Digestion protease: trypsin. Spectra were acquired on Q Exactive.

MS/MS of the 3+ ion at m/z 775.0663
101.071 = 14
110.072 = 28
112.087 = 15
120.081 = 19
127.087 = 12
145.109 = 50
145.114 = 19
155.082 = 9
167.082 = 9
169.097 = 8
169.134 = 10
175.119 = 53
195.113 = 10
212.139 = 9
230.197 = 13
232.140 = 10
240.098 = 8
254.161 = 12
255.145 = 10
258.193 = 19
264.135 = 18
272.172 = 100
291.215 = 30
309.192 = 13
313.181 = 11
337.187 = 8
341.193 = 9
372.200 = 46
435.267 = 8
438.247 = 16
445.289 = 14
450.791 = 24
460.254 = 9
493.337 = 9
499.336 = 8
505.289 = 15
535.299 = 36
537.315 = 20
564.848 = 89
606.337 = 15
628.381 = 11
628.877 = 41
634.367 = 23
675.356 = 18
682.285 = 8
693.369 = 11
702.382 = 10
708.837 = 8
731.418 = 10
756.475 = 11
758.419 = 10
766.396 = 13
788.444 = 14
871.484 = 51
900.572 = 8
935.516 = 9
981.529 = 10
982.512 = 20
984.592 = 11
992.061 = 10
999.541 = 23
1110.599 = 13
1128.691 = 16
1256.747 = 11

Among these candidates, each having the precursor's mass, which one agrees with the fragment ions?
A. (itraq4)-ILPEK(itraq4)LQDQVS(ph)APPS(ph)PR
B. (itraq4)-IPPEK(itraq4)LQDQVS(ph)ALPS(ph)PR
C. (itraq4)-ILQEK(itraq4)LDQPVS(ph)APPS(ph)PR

(C)
How many b and y ions does each candidate match? 3 for A, 3 for B and 11 for C.

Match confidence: 0.99
Annotated peaks: 101.071 (imm Q), 112.087 (imm R-NH3), 145.109 (tag ion), 175.119 (y1), 230.197 (a1), 254.161 (y2-H2O), 255.145 (y2-NH3), 258.193 (b1), 272.172 (y2), 341.193 (y3-H3PO4), 438.247 (y4-H3PO4), 450.791 (b5 2+), 499.336 (b3), 535.299 (y5-H3PO4), 564.848 (b7 2+), 606.337 (y6-H3PO4), 628.381 (b4), 628.877 (b8 2+), 900.572 (b5), 1128.691 (b7), 1256.747 (b8)